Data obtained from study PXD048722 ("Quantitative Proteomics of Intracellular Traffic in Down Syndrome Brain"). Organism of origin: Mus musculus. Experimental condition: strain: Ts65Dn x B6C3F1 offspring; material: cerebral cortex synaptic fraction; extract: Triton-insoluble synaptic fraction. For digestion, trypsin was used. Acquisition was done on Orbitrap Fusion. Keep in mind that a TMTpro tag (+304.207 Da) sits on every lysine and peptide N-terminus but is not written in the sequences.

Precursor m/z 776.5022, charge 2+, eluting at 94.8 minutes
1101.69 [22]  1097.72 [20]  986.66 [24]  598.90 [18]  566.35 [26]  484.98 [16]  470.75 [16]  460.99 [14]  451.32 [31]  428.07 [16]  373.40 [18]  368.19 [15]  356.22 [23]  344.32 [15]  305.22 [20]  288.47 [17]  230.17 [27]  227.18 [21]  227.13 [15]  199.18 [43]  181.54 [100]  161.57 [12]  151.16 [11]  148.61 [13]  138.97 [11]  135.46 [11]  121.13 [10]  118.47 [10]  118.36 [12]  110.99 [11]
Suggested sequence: TALLIAVDK - 90%
Elemental formula: C59[13C]14H128N12[15N]4O19
Error: +0.4 ppm
Intensity explained: 20%
Order not shown by the fragments: T1-V7
Interpreted peaks: {"y1": 451.32, "y2": 566.35, "b7": 986.66, "b8": 1101.69, "whole tag": 305.22}